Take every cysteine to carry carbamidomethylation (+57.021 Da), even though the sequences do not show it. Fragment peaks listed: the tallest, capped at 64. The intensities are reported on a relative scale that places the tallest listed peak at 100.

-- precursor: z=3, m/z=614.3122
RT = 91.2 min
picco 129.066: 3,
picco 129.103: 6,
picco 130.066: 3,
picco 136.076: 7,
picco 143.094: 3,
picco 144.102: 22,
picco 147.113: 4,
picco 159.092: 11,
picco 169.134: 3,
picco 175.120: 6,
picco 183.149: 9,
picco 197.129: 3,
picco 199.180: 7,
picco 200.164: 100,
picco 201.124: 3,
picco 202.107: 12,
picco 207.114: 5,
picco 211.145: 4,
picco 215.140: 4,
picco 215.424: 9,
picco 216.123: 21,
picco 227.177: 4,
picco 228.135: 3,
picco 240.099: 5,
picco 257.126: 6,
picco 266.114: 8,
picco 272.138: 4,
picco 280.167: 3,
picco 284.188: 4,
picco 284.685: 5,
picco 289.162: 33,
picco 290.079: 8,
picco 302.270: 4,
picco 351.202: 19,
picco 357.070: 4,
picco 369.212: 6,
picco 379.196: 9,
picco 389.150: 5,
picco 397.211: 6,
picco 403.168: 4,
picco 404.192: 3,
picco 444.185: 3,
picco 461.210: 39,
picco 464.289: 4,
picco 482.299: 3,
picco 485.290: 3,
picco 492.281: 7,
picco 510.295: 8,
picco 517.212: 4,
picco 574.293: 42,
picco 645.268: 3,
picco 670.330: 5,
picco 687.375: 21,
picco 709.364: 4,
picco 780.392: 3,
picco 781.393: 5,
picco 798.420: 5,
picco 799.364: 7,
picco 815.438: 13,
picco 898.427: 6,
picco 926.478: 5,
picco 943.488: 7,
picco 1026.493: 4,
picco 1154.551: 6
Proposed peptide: EGPIICEVQQLLGDNR
How sure: confident, 99%
Alternative assignments: none in contention
PTMs: only the fixed ones; Elemental formula: C77H129N23O27S; Precursor mass error: -0.1 ppm; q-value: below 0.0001; Source protein: ATP synthase subunit beta, chloroplastic (atpB, D1J7B4); Residues: 47-62; Precursor neutral mass: 1839.915 Da; Stretches of unproven order: E1-I4
Explained peaks:
picco 129.066: 3 (?),
picco 129.103: 6 (?),
picco 130.066: 3 (?),
picco 136.076: 7 (?),
picco 143.094: 3 (?),
picco 144.102: 22 (?),
picco 147.113: 4 (?),
picco 159.092: 11 (?),
picco 169.134: 3 (?),
picco 175.120: 6 (y1),
picco 183.149: 9 (int. PI-CO),
picco 197.129: 3 (?),
picco 199.180: 7 (int. II-CO),
picco 200.164: 100 (?),
picco 201.124: 3 (?),
picco 202.107: 12 (?),
picco 207.114: 5 (?),
picco 211.145: 4 (int. PI),
picco 215.140: 4 (?),
picco 215.424: 9 (?),
picco 216.123: 21 (?),
picco 227.177: 4 (int. II),
picco 228.135: 3 (int. VQ),
picco 240.099: 5 (?),
picco 257.126: 6 (int. QQ),
picco 266.114: 8 (b3-H2O),
picco 272.138: 4 (y2-NH3),
picco 280.167: 3 (?),
picco 284.188: 4 (?),
picco 284.685: 5 (?),
picco 289.162: 33 (y2),
picco 290.079: 8 (int. CE),
picco 302.270: 4 (?),
picco 351.202: 19 (?),
picco 357.070: 4 (?),
picco 369.212: 6 (a4),
picco 379.196: 9 (b4-H2O),
picco 389.150: 5 (int. CEV),
picco 397.211: 6 (b4),
picco 403.168: 4 (int. ICE),
picco 404.192: 3 (y3),
picco 444.185: 3 (y4-NH3),
picco 461.210: 39 (y4),
picco 464.289: 4 (?),
picco 482.299: 3 (a5),
picco 485.290: 3 (?),
picco 492.281: 7 (b5-H2O),
picco 510.295: 8 (b5),
picco 517.212: 4 (?),
picco 574.293: 42 (y5),
picco 645.268: 3 (?),
picco 670.330: 5 (b6),
picco 687.375: 21 (y6),
picco 709.364: 4 (?),
picco 780.392: 3 (?),
picco 781.393: 5 (?),
picco 798.420: 5 (y7-NH3),
picco 799.364: 7 (b7),
picco 815.438: 13 (y7),
picco 898.427: 6 (b8),
picco 926.478: 5 (y8-NH3),
picco 943.488: 7 (y8),
picco 1026.493: 4 (b9),
picco 1154.551: 6 (b10)

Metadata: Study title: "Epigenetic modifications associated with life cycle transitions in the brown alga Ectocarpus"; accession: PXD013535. The sample analysed here came from Ectocarpus siliculosus. Sample details: strain: Ec32; material: histones from isolated nuclei; extract: acid-extracted histones, SDS-PAGE gel band, protease digest. Digested with trypsin. The instrument was Q Exactive HF-X, and the fragmentation method was HCD.